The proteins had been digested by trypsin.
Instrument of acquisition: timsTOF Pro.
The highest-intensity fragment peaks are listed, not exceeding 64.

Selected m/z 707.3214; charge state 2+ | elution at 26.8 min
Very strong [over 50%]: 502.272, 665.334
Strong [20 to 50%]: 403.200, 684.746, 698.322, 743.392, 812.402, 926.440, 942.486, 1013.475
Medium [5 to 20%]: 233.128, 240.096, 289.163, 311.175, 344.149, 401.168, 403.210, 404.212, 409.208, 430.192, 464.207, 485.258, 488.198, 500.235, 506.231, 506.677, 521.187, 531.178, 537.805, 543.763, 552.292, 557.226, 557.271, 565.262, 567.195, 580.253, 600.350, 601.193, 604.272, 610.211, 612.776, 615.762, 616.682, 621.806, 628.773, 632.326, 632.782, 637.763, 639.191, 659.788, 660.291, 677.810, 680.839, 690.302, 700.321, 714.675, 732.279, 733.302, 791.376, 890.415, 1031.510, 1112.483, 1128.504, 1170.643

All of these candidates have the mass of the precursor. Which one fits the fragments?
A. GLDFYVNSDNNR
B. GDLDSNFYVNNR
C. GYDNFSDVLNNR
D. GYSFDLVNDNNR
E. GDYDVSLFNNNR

(B)

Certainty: confident
Fragment ions:
  289.163 y_2 +NR
  403.200 y_3 +N
  502.272 y_4 +V
  665.334 y_5 +Y
  812.402 y_6 +F
  926.440 y_7 +N
  1013.475 y_8 +S
  1128.504 y_9 +D
  401.168 b_4
  488.198 b_5 +S
  612.776 y_10-NH3++
  732.279 b_7-NH3
  698.322 precursor-H2O++
  430.192 internal-LDSN